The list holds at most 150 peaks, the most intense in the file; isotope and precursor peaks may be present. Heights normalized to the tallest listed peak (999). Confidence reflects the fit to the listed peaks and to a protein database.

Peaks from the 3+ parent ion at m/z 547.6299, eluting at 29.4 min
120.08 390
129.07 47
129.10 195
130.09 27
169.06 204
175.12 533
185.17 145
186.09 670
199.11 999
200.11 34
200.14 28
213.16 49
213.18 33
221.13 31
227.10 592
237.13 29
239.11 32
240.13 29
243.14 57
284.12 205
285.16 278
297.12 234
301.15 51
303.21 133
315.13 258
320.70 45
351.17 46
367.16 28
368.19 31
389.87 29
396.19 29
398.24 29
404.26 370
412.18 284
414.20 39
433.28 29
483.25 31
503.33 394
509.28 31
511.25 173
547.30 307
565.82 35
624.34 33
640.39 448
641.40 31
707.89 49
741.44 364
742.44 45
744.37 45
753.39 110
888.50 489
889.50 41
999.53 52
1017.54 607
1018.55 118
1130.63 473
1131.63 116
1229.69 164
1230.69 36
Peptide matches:
* PEGQVLEFTHVTKR (firm, 99%)
Mods: none | Chemical formula: C73H117N21O22 | Monoisotopic mass: 1639.8682 Da | Matched intensity: 88% | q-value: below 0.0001 | Precursor neutral mass: 1639.868 Da | Order not fixed by the main ion series: P1-E2
Explained peaks:
mz,ion
175.12,y1+
303.21,y2+
404.26,y3+
503.33,y4+
640.39,y5+
320.70,y5++
741.44,y6+
888.50,y7+
1017.54,y8+
509.28,y8++
1130.63,y9+
565.82,y9++
1229.69,y10+
707.89,y12++
227.10,b2+
284.12,b3+
412.18,b4+
511.25,b5+
624.34,b6+
999.53,y8-H2O+
199.11,a2+
483.25,a5+
185.17,int VL-CO
186.09,int GQ
213.16,int VL
237.13,int HV
239.11,int TH
243.14,int LE
285.16,int GQV
297.12,int EGQ-H2O
315.13,int EGQ
398.24,int GQVL
414.20,int EGQV
120.08,imm. F
200.11,a2+ M+1
641.40,y5+ M+1
742.44,y6+ M+1
889.50,y7+ M+1
1018.55,y8+ M+1
1131.63,y9+ M+1
1230.69,y10+ M+1

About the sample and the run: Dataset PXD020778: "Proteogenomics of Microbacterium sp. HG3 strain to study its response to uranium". Sample from Microbacterium sp. Sample details: strain: HG3. The peptides result from digestion with trypsin. The peptides were measured on Q Exactive HF.